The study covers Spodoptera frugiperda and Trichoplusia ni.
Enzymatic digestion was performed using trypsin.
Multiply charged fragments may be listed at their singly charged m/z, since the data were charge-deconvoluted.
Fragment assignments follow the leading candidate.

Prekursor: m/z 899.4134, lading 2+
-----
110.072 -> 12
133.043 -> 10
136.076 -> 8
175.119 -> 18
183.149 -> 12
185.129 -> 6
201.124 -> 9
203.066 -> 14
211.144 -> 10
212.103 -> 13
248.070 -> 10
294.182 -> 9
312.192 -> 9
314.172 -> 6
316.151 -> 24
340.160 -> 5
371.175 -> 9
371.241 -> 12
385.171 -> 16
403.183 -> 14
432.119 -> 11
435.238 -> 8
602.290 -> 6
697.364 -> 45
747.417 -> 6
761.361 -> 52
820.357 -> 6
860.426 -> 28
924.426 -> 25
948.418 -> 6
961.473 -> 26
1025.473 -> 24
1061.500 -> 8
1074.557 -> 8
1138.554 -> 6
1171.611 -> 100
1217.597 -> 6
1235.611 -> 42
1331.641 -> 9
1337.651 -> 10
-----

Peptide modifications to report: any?
Yes, it is modified: carbamidomethylation on C5 and oxidation on M13.

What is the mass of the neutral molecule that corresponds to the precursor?
With 1.00728 as the proton mass, (m/z − 1.00728) × 2 = 1796.812 Da.

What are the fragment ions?
175.119 = y(1) +R, 435.238 = y(3) +M(+15.99)I, 761.361 = y(6) +PND, 924.426 = y(7) +Y, 1025.473 = y(8) +T, 1138.554 = y(9) +L, 1235.611 = y(10) +P, 203.066 = b(2) +SD, 316.151 = b(3) +L, 403.183 = b(4) +S, 371.241 = y(3)-CH4SO, 697.364 = y(6)-CH4SO, 860.426 = y(7)-CH4SO, 961.473 = y(8)-CH4SO, 1074.557 = y(9)-CH4SO, 1171.611 = y(10)-CH4SO, 1217.597 = y(10)-H2O, 1331.641 = y(11)-CH4SO, 385.171 = b(4)-H2O, 294.182 = internal PLT-H2O, 312.192 = internal PLT, 371.175 = internal C(+57.02)PL, 133.043 = immonium C(cam), 136.076 = immonium Y

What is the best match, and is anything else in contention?
SDLSC(+57.02)PLTYPNDM(+15.99)IR, 0.99

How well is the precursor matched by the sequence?
We calculate m/z 899.4109, so the error is +2.7 ppm.